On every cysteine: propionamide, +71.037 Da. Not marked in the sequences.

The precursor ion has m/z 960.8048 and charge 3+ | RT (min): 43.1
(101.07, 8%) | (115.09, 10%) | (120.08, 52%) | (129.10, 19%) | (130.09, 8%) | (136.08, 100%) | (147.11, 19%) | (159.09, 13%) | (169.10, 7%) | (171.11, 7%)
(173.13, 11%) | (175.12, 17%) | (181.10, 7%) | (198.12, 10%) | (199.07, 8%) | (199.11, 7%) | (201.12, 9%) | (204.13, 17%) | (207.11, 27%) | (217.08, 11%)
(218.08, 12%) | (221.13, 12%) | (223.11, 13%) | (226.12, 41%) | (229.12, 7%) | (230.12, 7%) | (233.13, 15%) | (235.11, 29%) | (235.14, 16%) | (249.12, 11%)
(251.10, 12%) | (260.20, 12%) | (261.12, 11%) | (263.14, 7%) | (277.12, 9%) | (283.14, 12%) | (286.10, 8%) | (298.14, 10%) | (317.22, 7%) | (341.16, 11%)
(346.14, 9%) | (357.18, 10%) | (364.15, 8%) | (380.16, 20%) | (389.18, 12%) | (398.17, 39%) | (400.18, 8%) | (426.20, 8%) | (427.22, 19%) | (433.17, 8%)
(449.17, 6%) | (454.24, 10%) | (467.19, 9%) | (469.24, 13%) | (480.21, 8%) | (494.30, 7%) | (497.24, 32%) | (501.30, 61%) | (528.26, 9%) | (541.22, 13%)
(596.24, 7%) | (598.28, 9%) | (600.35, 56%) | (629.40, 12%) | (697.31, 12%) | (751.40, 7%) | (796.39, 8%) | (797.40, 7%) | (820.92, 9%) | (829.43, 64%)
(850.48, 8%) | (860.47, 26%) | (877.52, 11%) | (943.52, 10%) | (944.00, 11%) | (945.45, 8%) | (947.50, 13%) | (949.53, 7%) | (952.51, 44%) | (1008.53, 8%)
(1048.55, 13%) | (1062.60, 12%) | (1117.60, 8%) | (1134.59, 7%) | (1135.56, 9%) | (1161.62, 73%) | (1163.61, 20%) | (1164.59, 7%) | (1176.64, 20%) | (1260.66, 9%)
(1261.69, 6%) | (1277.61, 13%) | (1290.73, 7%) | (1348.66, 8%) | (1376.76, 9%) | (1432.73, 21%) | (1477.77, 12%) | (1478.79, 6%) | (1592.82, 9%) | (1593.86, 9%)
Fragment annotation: 147.11 = y1 +K; 204.13 = y2 +G; 317.22 = y3 +I; 501.30 = y5 +PS; 629.40 = y6 +K; 877.52 = y8 +TF; 1062.60 = y10 +GQ; 1176.64 = y11 +N; 1376.76 = y13 +SI; 1592.82 = y15 +DT; 952.51 = y18++ +PTL; 235.11 = b2 +FS; 398.17 = b3 +Y; 129.10 = y1-H2O; 130.09 = y1-NH3; 943.52 = y18-H2O++; 944.00 = y18-NH3++; 1008.53 = y19-NH3++; 380.16 = b3-H2O; 467.19 = b4-H2O; 596.24 = b5-H2O; 207.11 = a2; 346.14 = int ESF-H2O; 364.15 = int ESF; 427.22 = int PTLD; 101.07 = imm. Q; 120.08 = imm. F; 136.08 = imm. Y
First choice: FSYSESFEPTLDTSINGQTFKPSIGK, 0.99
PTMs: none
Formula: C130H194N30O44
Precursor mass error: +2.1 ppm
Backbone bonds with an ion: 13 of 25
Neutral mass: 2879.393 Da
Termini: one end was not made by the enzyme
Stretches of unproven order: F1-S2, S4-E8, P9-L11, D12-T13, S14-I15, G17-Q18, T19-F20, P22-S23

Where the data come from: The digest was prepared with trypsin. Instrument of acquisition: Q Exactive.